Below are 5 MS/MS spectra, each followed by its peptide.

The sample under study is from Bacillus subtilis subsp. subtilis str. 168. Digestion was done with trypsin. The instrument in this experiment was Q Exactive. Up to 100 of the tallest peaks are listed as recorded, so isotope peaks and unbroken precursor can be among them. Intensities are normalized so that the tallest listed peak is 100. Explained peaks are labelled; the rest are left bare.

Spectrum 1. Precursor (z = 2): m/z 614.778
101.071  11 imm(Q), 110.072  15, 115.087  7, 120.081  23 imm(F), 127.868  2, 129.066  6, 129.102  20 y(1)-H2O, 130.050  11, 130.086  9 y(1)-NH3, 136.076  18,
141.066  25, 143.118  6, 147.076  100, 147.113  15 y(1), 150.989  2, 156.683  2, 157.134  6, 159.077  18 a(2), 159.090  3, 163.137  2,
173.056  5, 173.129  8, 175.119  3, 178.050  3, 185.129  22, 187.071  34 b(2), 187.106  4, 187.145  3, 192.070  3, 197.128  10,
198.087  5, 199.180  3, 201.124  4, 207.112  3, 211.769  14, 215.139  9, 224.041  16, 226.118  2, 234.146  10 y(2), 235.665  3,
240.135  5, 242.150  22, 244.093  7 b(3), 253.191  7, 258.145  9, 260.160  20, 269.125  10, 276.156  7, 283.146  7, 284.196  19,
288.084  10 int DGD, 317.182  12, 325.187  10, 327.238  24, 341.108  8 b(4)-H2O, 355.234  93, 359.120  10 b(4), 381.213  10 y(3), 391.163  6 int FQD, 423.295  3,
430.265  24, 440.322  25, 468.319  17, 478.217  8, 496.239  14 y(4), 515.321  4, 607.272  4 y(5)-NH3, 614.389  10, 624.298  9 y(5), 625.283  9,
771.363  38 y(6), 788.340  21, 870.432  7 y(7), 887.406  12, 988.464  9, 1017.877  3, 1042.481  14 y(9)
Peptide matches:
  ADGDVFQDFSK (99%)
Share of listed intensity explained: 28%

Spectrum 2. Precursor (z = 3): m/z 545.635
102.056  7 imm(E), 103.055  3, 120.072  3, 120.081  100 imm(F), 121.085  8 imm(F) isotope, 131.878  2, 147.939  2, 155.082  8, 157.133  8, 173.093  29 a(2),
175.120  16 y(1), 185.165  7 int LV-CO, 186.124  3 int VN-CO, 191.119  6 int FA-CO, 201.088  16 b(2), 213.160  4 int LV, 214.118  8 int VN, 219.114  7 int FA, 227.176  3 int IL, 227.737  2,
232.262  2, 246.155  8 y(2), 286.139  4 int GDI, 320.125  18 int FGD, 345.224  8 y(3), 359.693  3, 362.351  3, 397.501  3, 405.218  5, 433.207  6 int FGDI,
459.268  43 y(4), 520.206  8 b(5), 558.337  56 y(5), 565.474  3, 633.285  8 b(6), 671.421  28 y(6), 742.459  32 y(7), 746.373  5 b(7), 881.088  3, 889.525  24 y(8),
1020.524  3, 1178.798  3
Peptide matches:
  AEFGDILFALVNVAR (99%)
Share of listed intensity explained: 89%

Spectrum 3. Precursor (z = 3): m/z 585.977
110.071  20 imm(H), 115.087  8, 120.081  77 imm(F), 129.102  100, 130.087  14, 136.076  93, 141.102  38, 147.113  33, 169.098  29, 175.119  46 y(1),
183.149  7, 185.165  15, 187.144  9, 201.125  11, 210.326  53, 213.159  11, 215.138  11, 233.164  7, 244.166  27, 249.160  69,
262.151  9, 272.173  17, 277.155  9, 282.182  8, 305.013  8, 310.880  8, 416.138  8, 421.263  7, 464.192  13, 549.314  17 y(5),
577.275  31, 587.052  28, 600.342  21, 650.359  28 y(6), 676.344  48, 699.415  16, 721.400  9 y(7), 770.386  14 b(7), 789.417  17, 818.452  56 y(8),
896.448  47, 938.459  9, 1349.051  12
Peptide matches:
  LLGHFDSPAPATGFGLR (90%)
Share of listed intensity explained: 24%

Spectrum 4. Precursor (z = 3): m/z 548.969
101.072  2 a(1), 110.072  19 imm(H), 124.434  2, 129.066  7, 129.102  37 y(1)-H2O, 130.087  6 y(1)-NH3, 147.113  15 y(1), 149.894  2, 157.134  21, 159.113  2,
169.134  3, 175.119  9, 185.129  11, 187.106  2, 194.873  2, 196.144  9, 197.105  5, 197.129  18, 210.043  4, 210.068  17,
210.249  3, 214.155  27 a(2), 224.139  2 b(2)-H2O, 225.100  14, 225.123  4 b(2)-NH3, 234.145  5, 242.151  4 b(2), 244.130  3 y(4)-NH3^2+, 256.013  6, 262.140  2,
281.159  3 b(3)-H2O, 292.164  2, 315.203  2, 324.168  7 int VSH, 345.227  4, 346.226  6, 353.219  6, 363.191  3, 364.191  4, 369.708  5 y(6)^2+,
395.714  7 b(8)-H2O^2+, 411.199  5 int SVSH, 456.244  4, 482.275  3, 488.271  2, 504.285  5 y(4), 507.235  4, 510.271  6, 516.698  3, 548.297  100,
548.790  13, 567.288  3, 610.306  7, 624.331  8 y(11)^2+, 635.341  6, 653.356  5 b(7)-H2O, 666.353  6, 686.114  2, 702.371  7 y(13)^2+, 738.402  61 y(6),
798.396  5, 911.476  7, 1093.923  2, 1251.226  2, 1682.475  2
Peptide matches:
  QIGVSVSHVPHSNRK (90%)
Share of listed intensity explained: 40%

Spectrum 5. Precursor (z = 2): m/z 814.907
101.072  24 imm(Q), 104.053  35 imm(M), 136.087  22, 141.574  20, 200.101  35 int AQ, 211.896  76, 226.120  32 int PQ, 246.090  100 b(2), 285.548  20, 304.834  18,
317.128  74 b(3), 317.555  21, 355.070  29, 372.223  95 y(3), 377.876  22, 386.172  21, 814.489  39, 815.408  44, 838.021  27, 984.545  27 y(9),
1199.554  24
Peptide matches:
  MNAQEAGLQLSNPQK (90%)
Share of listed intensity explained: 52%